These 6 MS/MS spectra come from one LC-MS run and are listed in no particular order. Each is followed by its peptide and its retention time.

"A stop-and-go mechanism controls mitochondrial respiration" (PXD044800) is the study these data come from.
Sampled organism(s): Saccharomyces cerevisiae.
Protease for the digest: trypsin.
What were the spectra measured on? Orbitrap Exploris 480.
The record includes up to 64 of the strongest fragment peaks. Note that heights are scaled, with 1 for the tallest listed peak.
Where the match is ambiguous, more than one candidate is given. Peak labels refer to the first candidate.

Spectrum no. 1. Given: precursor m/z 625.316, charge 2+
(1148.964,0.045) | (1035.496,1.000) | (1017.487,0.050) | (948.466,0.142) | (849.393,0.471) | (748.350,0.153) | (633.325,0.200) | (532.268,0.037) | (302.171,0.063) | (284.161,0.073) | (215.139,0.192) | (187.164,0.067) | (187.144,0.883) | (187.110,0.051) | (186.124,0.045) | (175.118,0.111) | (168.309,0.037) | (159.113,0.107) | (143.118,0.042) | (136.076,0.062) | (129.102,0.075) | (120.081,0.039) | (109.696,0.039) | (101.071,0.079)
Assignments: 175.118 = y1 | 532.268 = y4 | 633.325 = y5 | 748.350 = y6 | 849.393 = y7 | 948.466 = y8 | 1035.496 = y9 | 215.139 = b2 | 302.171 = b3 | 1017.487 = y9-H2O | 284.161 = b3-H2O | 187.144 = a2 | 159.113 = int SV-CO | 187.110 = int SV
Rank 1: TISVTDTEVER
Match confidence: 99%
tR = 65.9 min

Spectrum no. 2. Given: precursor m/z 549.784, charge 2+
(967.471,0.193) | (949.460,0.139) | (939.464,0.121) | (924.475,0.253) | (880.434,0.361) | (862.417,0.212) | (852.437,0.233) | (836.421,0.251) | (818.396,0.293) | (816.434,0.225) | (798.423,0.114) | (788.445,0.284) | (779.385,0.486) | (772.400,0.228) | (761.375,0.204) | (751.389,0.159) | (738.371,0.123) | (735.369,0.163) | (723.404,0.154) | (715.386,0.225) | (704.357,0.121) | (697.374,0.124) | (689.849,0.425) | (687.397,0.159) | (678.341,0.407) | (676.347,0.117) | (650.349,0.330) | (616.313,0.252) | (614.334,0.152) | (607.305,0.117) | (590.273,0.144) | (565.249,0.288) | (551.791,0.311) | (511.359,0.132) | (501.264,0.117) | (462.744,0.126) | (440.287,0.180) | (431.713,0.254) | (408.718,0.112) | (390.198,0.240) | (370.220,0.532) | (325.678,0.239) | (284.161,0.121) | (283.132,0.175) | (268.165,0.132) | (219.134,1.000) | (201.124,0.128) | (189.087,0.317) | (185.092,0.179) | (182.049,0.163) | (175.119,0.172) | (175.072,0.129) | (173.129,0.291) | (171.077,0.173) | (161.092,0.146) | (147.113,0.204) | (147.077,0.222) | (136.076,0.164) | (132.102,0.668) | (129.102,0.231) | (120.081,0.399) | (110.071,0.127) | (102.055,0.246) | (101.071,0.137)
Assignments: 132.102 = y1 | 219.134 = y2 | 565.249 = b4 | 283.132 = b4^2 | 678.341 = b5 | 779.385 = b6 | 390.198 = b6^2 | 880.434 = b7 | 967.471 = b8 | 201.124 = y2-H2O | 715.386 = b6-CH4SO | 761.375 = b6-H2O | 816.434 = b7-CH4SO | 862.417 = b7-H2O | 431.713 = b7-H2O^2 | 949.460 = b8-H2O | 650.349 = a5 | 751.389 = a6 | 852.437 = a7 | 120.081 = imm(F)
Rank 1: FRNM(+15.99)LTTSL
Match confidence: 99%
tR = 83.1 min

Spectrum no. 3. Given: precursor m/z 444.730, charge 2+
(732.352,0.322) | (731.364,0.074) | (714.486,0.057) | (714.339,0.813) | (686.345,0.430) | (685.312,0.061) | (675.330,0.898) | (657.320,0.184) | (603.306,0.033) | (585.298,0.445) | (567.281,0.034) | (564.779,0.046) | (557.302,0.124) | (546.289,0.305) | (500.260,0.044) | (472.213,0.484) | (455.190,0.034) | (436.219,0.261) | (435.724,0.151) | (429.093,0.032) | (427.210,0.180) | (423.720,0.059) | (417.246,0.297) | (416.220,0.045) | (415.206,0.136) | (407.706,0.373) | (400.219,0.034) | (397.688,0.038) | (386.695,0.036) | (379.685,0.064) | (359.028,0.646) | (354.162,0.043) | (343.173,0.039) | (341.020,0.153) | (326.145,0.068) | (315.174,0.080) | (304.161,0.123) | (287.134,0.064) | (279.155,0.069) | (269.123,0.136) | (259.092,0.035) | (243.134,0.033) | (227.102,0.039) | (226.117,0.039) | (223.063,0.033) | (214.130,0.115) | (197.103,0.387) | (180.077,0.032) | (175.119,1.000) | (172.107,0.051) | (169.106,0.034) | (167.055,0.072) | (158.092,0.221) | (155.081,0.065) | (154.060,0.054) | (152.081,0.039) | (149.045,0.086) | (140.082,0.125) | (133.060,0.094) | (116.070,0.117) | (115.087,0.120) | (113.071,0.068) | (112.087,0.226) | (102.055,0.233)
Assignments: 175.119 = y1 | 304.161 = y2 | 417.246 = y3 | 546.289 = y4 | 675.330 = y5 | 416.220 = y6^2 | 214.130 = b2 | 343.173 = b3 | 472.213 = b4 | 585.298 = b5 | 714.339 = b6 | 158.092 = y1-NH3 | 287.134 = y2-NH3 | 400.219 = y3-NH3 | 657.320 = y5-H2O | 407.706 = y6-NH3^2 | 197.103 = b2-NH3 | 326.145 = b3-NH3 | 455.190 = b4-NH3 | 315.174 = a3 | 557.302 = a5 | 686.345 = a6 | 435.724 = p-H2O^2 | 436.219 = p-NH3^2 | 243.134 = int EL | 259.092 = int EE | 102.055 = imm(E) | 112.087 = imm(R-NH3)
Rank 1: GREELER
Match confidence: 99%
tR = 26.5 min

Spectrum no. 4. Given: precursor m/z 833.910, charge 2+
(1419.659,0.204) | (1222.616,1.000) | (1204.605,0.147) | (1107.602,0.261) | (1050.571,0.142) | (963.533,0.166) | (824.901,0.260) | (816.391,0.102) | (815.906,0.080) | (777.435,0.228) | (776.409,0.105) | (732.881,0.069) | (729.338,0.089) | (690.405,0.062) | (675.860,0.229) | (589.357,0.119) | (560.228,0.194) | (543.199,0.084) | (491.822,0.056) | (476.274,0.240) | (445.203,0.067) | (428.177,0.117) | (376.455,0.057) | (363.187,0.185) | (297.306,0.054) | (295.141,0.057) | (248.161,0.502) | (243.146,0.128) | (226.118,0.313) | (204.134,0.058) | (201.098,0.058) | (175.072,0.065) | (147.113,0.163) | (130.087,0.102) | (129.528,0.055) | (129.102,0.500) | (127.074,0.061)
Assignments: 147.113 = y1 | 248.161 = y2 | 363.187 = y3 | 476.274 = y4 | 589.357 = y5 | 690.405 = y6 | 777.435 = y7 | 963.533 = y9 | 1050.571 = y10 | 1107.602 = y11 | 1222.616 = y12 | 675.860 = y13^2 | 732.881 = y14^2 | 445.203 = b4 | 560.228 = b5 | 1419.659 = b14 | 129.102 = y1-H2O | 130.087 = y1-NH3 | 1204.605 = y12-H2O | 428.177 = b4-NH3 | 543.199 = b5-NH3 | 175.072 = a2 | 824.901 = p-H2O^2 | 243.146 = int NK
Rank 1: DSNKN(+0.98)GSSVSTILDTK
Match confidence: 99%
tR = 79.9 min

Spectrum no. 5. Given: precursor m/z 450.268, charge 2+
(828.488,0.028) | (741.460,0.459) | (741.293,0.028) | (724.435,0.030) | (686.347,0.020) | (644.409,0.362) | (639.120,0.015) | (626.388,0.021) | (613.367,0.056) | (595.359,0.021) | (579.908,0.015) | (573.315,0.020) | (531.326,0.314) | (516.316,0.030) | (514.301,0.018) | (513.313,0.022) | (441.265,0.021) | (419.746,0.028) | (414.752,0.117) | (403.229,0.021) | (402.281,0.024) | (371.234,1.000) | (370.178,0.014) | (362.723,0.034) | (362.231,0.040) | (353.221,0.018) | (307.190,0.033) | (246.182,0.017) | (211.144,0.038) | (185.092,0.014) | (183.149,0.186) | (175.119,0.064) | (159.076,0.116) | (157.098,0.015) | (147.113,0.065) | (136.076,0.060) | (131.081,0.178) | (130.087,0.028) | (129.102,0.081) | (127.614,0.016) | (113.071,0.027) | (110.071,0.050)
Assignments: 147.113 = y1 | 246.182 = y2 | 402.281 = y3 | 531.326 = y4 | 644.409 = y5 | 741.460 = y6 | 371.234 = y6^2 | 828.488 = y7 | 414.752 = y7^2 | 159.076 = b2 | 129.102 = y1-H2O | 130.087 = y1-NH3 | 513.313 = y4-H2O | 514.301 = y4-NH3 | 626.388 = y5-H2O | 724.435 = y6-NH3 | 362.231 = y6-H2O^2 | 362.723 = y6-NH3^2 | 131.081 = a2 | 441.265 = p-H2O^2 | 157.098 = int SP-CO | 183.149 = int PI-CO | 185.092 = int SP | 211.144 = int PI | 595.359 = int PIERV
Rank 1: ASPIERVK
Match confidence: 99%
tR = 41.8 min

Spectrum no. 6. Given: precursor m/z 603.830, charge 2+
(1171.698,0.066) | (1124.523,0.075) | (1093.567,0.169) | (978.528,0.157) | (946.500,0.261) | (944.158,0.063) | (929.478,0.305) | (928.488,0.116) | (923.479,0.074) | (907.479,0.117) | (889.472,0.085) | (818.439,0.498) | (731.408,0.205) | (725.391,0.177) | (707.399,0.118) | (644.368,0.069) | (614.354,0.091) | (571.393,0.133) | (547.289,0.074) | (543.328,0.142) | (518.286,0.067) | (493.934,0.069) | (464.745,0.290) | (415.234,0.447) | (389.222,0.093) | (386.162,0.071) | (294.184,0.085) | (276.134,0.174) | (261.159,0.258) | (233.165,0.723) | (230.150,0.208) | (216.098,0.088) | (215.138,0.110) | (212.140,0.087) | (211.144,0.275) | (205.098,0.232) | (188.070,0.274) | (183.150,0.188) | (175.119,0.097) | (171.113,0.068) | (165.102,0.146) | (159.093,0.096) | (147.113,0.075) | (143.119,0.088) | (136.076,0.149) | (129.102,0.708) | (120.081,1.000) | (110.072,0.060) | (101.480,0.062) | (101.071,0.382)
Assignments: 205.098 = y1 | 415.234 = y3 | 543.328 = y4 | 731.408 = y6 | 818.439 = y7 | 946.500 = y8 | 1093.567 = y9 | 547.289 = y9^2 | 261.159 = b2 | 389.222 = b3 | 889.472 = b8 | 928.488 = y8-H2O | 929.478 = y8-NH3 | 464.745 = y8-H2O^2 | 233.165 = a2 | 183.150 = int PL-CO | 211.144 = int PL | 212.140 = int TK-H2O | 216.098 = int QS | 230.150 = int TK | 276.134 = int FQ | 101.071 = imm(Q) | 120.081 = imm(F) | 159.093 = imm(W)
Rank 1: IFQSSTKPLW
Match confidence: 99%
tR = 102.7 min